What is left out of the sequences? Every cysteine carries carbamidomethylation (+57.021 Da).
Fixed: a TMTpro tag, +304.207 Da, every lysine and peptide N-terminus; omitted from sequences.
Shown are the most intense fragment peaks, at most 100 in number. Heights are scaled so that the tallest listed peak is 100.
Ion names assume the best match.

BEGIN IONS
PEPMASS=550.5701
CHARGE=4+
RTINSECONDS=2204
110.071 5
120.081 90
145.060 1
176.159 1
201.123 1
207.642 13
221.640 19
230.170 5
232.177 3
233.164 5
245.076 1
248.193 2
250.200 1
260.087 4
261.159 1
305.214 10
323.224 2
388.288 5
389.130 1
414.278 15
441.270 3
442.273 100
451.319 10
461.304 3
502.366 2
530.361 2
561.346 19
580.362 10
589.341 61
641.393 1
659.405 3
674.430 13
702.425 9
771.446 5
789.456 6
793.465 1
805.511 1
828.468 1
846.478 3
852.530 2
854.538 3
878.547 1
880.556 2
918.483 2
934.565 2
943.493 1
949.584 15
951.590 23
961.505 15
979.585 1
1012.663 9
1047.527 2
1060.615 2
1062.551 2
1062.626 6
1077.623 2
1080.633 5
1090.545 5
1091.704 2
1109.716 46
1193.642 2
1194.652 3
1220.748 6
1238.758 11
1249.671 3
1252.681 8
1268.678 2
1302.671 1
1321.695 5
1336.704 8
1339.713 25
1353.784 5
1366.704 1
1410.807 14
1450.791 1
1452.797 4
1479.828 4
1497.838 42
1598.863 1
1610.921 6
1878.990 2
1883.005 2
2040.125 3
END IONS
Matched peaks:
  451.319 y1
  580.362 y2
  1012.663 y3
  1109.716 y4
  1238.758 y5
  1353.784 y6
  1410.807 y7
  1497.838 y8
  1610.921 y9
  442.273 b1
  221.640 b1++
  589.341 b2
  702.425 b3
  789.456 b4
  846.478 b5
  961.505 b6
  1090.545 b7
  1091.704 y4-H2O
  1220.748 y5-H2O
  1479.828 y8-H2O
  771.446 b4-H2O
  828.468 b5-H2O
  943.493 b6-H2O
  414.278 a1
  561.346 a2
  674.430 a3
  1062.551 a7
  145.060 SG internal
  201.123 IS internal
  233.164 FI-CO internal
  245.076 DE internal
  260.087 SGD internal
  261.159 FI internal
  389.130 SGDE internal
  502.366 PK-CO internal
  530.361 PK internal
  641.393 EPK-H2O internal
  659.405 EPK internal
  110.071 imm H
  120.081 imm F
  305.214 intact tag
First choice: HFISGDEPKEK (0.99)
Chemical formula: C81[13C]21H162N18[15N]6O28
Error: -0.2 ppm
Backbone bonds with an ion: 10 of 10
Observed mass: 2198.251 Da
Residues whose order the peaks leave open: none

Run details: Sampled organism(s): Rattus norvegicus. Sample details: material: hippocampus; time: aged (70 weeks old at start); tmt mix: ethanol gavage and water gavage rats; fraction: 17. The digesting enzyme was trypsin. MS instrument: Q Exactive HF.